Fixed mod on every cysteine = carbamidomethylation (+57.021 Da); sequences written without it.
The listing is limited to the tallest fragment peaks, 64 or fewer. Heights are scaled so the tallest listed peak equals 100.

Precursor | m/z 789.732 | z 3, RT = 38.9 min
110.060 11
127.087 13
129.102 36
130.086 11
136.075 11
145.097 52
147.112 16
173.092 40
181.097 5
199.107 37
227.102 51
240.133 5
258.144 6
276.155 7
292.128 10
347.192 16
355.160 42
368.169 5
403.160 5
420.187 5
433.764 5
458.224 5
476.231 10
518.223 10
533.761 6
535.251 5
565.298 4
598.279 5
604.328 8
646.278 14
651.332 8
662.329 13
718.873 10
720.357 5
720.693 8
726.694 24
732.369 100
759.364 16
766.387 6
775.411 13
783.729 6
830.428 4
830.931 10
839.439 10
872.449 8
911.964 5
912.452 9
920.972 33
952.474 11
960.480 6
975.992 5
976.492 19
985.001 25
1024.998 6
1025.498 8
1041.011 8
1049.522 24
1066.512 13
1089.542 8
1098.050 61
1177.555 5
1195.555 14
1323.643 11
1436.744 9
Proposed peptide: ATPEQYQILKENYGQKEAEK
Certainty: firm
Bonds covered: 16 of 19
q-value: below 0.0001
From protein: Farnesyl pyrophosphate synthase (FDPS, P14324)
Protein positions: 344-363
Measured neutral mass: 2366.174 Da
Residues the ladder does not order: A1-T2, Y13-Q15
Annotation:
110.060 11 n/a
127.087 13 n/a
129.102 36 y1-H2O
130.086 11 y1-NH3
136.075 11 imm Y
145.097 52 a2
147.112 16 y1
173.092 40 b2
181.097 5 internal-TP-H2O
199.107 37 internal-TP
227.102 51 internal-PE
240.133 5 n/a
258.144 6 y2-H2O
276.155 7 y2
292.128 10 internal-QY
347.192 16 y3
355.160 42 internal-PEQ
368.169 5 n/a
403.160 5 n/a
420.187 5 internal-QYQ
433.764 5 n/a
458.224 5 y4-H2O
476.231 10 y4
518.223 10 internal-PEQY
533.761 6 y9^2
535.251 5 internal-KENY
565.298 4 n/a
598.279 5 y10^2
604.328 8 y5
646.278 14 internal-PEQYQ
651.332 8 b11^2
662.329 13 y11^2
718.873 10 y12^2
720.357 5 n/a
720.693 8 n/a
726.694 24 n/a
732.369 100 y18^3
759.364 16 internal-PEQYQI
766.387 6 n/a
775.411 13 y13^2
783.729 6 parent-H2O^3
830.428 4 n/a
830.931 10 y14-NH3^2
839.439 10 y14^2
872.449 8 n/a
911.964 5 y15-H2O^2
912.452 9 y15-NH3^2
920.972 33 y15^2
952.474 11 y8
960.480 6 n/a
975.992 5 y16-H2O^2
976.492 19 y16-NH3^2
985.001 25 y16^2
1024.998 6 n/a
1025.498 8 n/a
1041.011 8 y17-NH3^2
1049.522 24 y17^2
1066.512 13 y9
1089.542 8 y18-NH3^2
1098.050 61 y18^2
1177.555 5 y10-H2O
1195.555 14 y10
1323.643 11 y11
1436.744 9 y12

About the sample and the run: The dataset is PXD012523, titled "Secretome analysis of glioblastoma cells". The sample derives from Homo sapiens. Recorded for this sample: strain: LN308 glioblastoma cell line; material: conditioned medium (secretome); medium: serum-free DMEM; extract: ethanol-precipitated proteins, tryptic digest. Enzyme used for proteolysis: trypsin. How were the spectra acquired? On Q Exactive, using HCD.